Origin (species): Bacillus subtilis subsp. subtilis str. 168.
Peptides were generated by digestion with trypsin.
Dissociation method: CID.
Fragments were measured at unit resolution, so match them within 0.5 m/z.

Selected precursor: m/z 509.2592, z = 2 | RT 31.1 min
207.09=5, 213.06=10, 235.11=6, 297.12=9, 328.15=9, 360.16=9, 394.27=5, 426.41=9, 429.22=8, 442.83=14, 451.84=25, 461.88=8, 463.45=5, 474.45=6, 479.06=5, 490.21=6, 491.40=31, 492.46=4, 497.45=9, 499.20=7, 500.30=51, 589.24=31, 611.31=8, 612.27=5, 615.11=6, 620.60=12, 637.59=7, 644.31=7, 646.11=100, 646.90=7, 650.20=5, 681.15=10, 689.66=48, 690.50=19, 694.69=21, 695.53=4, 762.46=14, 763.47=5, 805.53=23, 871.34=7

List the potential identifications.
DPDTDTLLK, 0.99

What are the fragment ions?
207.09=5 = ?, 213.06=10 = b2, 235.11=6 = ?, 297.12=9 = ?, 328.15=9 = b3, 360.16=9 = ?, 394.27=5 = ?, 426.41=9 = ?, 429.22=8 = b4, 442.83=14 = y8-18(2+), 451.84=25 = y8(2+), 461.88=8 = ?, 463.45=5 = ?, 474.45=6 = y4, 479.06=5 = ?, 490.21=6 = ?, 491.40=31 = ?, 492.46=4 = ?, 497.45=9 = ?, 499.20=7 = ?, 500.30=51 = p-18(2+), 589.24=31 = y5, 611.31=8 = ?, 612.27=5 = ?, 615.11=6 = ?, 620.60=12 = ?, 637.59=7 = ?, 644.31=7 = ?, 646.11=100 = ?, 646.90=7 = ?, 650.20=5 = ?, 681.15=10 = ?, 689.66=48 = ?, 690.50=19 = ?, 694.69=21 = ?, 695.53=4 = ?, 762.46=14 = ?, 763.47=5 = ?, 805.53=23 = y7, 871.34=7 = b8